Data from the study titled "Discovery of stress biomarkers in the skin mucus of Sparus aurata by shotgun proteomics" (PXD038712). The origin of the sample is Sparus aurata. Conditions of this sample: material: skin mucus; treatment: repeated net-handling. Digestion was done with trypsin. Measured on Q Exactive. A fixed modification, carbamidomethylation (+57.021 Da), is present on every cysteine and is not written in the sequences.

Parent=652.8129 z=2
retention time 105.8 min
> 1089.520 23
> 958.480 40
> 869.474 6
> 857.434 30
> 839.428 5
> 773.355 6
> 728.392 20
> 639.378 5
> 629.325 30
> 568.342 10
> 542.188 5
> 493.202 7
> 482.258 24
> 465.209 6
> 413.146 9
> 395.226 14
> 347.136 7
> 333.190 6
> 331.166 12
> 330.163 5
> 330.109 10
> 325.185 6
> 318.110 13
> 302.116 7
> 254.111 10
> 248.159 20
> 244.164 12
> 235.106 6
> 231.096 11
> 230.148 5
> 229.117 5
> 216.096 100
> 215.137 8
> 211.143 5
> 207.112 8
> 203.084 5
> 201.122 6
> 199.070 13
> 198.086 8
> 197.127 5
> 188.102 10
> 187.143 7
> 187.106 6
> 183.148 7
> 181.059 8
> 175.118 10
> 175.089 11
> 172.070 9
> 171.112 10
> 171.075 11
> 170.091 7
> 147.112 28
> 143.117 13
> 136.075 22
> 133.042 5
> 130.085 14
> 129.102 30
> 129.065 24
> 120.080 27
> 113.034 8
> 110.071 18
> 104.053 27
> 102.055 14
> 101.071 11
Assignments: y1 +K 147.112, y2 +T 248.159, y3 +F 395.226, y4 +S 482.258, y5 +F 629.325, y6 +V 728.392, y7 +E 857.434, y8 +T 958.480, y9 +M 1089.520, b2 +TN 216.096, b3 +M 347.136, y1-H2O 129.102, y1-NH3 130.085, y2-H2O 230.148, y7-H2O 839.428, b2-H2O 198.086, b2-NH3 199.070, b3-NH3 330.109, a2 188.102, internal-EV-CO 201.122, internal-FS-CO 207.112, internal-EV 229.117, internal-TE 231.096, internal-FS 235.106, internal-TEV 330.163, imm. E 102.055, imm. M 104.053, imm. F 120.080
Plausible peptides:
  TNMTEVFSFTK	firm
Modifications: none; Elemental formula: C58H89N13O19S; Monoisotopic mass: 1303.6118 Da; Mass error: -0.5 ppm; Explained intensity: 62%; Cleavages seen: 9 of 10; Organism: Sparus aurata; Precursor neutral mass: 1303.611 Da